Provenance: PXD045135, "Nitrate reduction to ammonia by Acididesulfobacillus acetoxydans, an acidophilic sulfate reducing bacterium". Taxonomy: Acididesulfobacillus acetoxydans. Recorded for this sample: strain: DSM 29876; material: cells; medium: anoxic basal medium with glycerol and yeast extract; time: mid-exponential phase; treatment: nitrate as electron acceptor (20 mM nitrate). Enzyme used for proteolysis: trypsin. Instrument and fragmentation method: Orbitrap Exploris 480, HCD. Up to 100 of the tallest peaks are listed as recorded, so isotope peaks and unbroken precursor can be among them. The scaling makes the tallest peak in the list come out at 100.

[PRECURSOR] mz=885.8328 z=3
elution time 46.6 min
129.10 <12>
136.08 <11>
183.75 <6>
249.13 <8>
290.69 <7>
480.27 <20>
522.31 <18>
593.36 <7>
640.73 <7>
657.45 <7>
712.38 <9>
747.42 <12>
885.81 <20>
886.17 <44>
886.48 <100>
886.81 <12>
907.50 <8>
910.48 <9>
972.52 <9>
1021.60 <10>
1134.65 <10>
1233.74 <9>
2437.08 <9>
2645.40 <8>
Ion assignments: y4 (480.27), y5 (593.36), y9 (1021.60), y10 (1134.65), y11 (1233.74), b5 (522.31), b8 (747.42), b9 (910.48), immonium Y (136.08)
Best match: HSILAPGAYVGEGAVVLDSILLPHAR (90%)
Share of listed intensity explained: 29%; From protein: Glucose-1-phosphate adenylyltransferase (glgC, A0A8S0VY97); Species: Acididesulfobacillus acetoxydans; Measured neutral mass: 2654.477 Da; Residues the ladder does not order: H1-A5, P6-A8, V10-V15, D18-L21, P23-R26